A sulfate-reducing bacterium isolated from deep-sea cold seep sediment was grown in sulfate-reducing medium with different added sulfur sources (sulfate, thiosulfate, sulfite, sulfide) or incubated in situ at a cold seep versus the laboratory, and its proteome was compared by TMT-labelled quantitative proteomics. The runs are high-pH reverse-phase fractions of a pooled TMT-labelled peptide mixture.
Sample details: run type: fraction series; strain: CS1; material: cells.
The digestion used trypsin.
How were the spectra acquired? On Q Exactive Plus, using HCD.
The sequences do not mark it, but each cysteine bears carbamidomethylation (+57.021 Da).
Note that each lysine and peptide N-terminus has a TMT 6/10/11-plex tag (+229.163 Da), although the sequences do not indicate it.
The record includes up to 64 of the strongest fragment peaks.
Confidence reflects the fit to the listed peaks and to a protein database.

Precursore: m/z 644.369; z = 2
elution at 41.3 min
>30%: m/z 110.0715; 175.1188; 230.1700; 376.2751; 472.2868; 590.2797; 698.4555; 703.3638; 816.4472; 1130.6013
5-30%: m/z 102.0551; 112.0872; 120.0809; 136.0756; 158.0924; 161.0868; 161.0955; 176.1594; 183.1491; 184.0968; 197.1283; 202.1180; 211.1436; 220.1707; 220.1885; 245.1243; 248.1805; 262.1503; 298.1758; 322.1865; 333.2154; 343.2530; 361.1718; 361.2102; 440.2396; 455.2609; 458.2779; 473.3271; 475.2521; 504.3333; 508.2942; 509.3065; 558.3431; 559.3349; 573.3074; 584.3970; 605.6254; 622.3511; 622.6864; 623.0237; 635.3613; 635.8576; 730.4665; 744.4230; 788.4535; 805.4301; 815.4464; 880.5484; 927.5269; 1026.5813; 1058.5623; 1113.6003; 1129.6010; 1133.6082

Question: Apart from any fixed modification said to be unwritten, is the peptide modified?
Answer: No modifications to list.

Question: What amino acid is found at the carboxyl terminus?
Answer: R, that is, arginine.

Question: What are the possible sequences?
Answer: MNDLIPISR
Match probability: 99%

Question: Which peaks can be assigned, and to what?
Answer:
  112.0872 imm R-NH3
  158.0924 y1-NH3
  175.1188 y1
  183.1491 int. IP-CO
  211.1436 int. IP
  230.1700 cleaved tag
  245.1243 y2-NH3
  262.1503 y2
  298.1758 int. PIS
  333.2154 a1
  361.2102 b1
  455.2609 y4-NH3
  472.2868 y4
  475.2521 b2
  590.2797 b3
  635.3613 precursor-H2O++
  635.8576 precursor-NH3++
  698.4555 y6
  703.3638 b4
  788.4535 a5
  816.4472 b5
  927.5269 y8
  1026.5813 b7

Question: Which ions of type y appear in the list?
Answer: y1, y2, y4, y6 and y8.

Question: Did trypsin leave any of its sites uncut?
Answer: None present.